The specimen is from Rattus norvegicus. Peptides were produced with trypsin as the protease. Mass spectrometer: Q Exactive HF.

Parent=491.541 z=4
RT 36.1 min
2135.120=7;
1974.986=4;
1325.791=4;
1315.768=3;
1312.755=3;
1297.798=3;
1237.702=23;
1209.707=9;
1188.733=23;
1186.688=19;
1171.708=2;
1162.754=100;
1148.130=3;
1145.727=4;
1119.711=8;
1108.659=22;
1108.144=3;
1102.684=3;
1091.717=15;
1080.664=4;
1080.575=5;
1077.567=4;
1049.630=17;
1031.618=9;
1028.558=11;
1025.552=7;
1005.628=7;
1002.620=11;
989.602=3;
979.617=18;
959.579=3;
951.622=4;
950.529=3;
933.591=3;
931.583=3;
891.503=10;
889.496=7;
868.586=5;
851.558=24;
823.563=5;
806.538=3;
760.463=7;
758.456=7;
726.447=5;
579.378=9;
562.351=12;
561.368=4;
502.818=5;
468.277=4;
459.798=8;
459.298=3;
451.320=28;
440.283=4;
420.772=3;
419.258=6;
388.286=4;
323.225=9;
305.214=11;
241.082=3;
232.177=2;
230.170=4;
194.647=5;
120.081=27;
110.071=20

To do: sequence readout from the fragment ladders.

At charge 4+, a precursor m/z of 491.541 gives a neutral mass of 1962.135 Da.

Reading from the C-terminal end, the y series starts at water plus a proton (19.018):
y1 451.320: +432.302 = K(+304.21)
y2 579.378: +128.058 = Q
y3 726.447: +147.069 = F
Step from the final y ion to the whole peptide (MH+): 1236.70 = a gap, left open

b ions, from the N-terminus, starting at a proton (1.007):
b1 419.258: +418.251 = N with the terminal +304.21
b2 851.558: +432.300 = K(+304.21)
b3 979.617: +128.059 = Q
b4 1108.659: +129.042 = E
b5 1237.702: +129.043 = E
Final b -> MH+ less water: 707.43 = a gap, left open

The peptide that matches is [TMTpro]-NK[TMTpro]QEEFQK[TMTpro], with a calculated mass of 1962.136 Da.

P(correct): 99%
Annotated peaks: 451.320 [y1]; 120.081 [imm F]; 851.558 [b2]; 1237.702 [b5]; 1108.659 [b4]; 979.617 [b3]; 562.351 [y2-NH3]; 305.214 [whole tag]; 579.378 [y2]; 1209.707 [a5]; 419.258 [b1]; 823.563 [a2]; 726.447 [y3]; 1080.664 [a4]; 561.368 [y2-H2O]; 951.622 [a3]